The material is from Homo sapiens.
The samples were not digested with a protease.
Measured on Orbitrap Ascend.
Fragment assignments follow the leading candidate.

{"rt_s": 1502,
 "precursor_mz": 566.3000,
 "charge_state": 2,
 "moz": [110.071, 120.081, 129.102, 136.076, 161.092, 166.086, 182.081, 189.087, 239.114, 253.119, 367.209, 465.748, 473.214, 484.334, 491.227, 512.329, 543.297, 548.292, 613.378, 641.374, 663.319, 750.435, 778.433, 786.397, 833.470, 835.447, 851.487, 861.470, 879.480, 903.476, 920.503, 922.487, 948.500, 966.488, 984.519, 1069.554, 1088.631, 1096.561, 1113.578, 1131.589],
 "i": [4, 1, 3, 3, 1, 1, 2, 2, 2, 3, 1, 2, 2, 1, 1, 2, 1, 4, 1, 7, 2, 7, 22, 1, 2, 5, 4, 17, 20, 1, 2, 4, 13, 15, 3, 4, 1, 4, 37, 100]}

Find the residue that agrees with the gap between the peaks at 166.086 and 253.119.
With a residue mass of 87.032, serine (S) matches the gap of 87.033.

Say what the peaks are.
166.086,y1
253.119,y2
491.227,y4
512.329,b4
641.374,b5
778.433,b6
879.480,b7
473.214,y4-H2O
861.470,b7-H2O
948.500,b8-H2O
484.334,a4
613.378,a5
750.435,a6
851.487,a7
1131.589,prec
110.071,imm. H
120.081,imm. F

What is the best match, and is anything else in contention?
1) RKNLEHTSF: 99%

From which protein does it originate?
Transmembrane channel-like protein 5 (TMC5, Q6UXY8), residues 185 to 193.

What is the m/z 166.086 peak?
m/z 166.086, ion y1, the last residue (F), charge 1+.

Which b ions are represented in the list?
b4, b5, b6 and b7.

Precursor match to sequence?
Calculated m/z 566.2989 implies an error of +1.9 ppm.